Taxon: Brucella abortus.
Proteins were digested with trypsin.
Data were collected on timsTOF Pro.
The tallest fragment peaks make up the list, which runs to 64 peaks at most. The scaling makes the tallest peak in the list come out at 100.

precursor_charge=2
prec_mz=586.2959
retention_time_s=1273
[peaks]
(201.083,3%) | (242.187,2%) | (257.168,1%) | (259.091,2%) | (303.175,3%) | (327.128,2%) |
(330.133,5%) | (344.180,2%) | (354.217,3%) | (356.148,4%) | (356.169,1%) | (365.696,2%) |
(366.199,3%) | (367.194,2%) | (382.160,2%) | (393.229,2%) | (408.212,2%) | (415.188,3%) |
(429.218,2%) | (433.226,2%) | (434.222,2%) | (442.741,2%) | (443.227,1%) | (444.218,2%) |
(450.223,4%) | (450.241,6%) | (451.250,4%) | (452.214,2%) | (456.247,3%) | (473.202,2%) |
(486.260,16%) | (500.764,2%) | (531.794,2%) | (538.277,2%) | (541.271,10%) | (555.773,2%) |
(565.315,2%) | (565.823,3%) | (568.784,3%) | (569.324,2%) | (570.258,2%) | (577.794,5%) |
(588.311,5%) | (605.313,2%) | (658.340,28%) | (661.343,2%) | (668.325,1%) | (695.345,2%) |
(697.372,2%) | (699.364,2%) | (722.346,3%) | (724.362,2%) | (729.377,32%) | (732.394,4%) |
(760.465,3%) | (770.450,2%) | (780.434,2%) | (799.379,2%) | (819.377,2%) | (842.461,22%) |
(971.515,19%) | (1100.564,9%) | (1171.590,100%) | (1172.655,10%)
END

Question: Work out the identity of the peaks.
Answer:
b2 201.083
int. EE 259.091
y3 303.175
b3 330.133
int. AHF 356.169
y4-NH3 433.226
y4 450.241
y9 2+ 486.260
p-NH3 2+ 577.794
y6 658.340
b7 722.346
y7 729.377
y8 842.461
y9 971.515
y10 1100.564
p 1171.590

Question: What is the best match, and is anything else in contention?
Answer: AEELAAHFGAR, 99%

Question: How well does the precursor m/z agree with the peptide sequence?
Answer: The computed m/z is 586.2964; the error is therefore -0.8 ppm.